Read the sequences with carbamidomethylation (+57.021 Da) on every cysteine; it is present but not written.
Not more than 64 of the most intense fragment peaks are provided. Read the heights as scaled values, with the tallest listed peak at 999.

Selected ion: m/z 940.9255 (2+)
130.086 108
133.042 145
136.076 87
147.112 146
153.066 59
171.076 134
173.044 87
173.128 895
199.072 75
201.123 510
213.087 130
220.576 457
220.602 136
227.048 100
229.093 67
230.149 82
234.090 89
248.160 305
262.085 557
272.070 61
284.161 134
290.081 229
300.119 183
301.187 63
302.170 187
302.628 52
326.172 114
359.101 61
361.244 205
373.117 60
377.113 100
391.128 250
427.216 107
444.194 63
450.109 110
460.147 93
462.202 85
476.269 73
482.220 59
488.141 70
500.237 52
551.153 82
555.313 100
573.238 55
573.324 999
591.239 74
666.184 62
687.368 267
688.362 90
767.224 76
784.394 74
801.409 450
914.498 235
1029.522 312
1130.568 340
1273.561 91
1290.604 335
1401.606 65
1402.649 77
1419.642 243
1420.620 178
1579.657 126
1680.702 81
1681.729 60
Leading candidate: SITCECTDINNPDLTK
Conf.: high
Mods: only the fixed ones
Elemental formula: C75H125N21O31S2
Monoisotopic mass: 1879.8292 Da
Explained intensity: 76%
Backbone bonds with an ion: 14 of 15
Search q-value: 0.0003
Taxon: Plasmodium falciparum
Precursor neutral mass: 1879.836 Da
Identified fragments: y1-NH3 = 130.086, imm C(cam) = 133.042, y1 = 147.112, a2 = 173.128, b2 = 201.123, PD internal = 213.087, NN internal = 229.093, y2-H2O = 230.149, TC-CO internal = 234.090, y2 = 248.160, TC internal = 262.085, CE-H2O internal = 272.070, b3-H2O = 284.161, CE internal = 290.081, b3 = 302.170, PDL internal = 326.172, CTD-H2O internal = 359.101, y3 = 361.244, TCE-H2O internal = 373.117, CTD internal = 377.113, TCE internal = 391.128, PDLT internal = 427.216, b4-H2O = 444.194, CEC internal = 450.109, b4 = 462.202, y4 = 476.269, y5-H2O = 555.313, b5-H2O = 573.238, y5 = 573.324, b5 = 591.239, y6 = 687.368, y7 = 801.409, y8 = 914.498, y9 = 1029.522, y10 = 1130.568, y11-NH3 = 1273.561, y11 = 1290.604, y12 = 1419.642

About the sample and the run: The sample analysed here came from Plasmodium falciparum 3D7. Enzyme: trypsin. Spectra were recorded on Q Exactive HF using HCD fragmentation.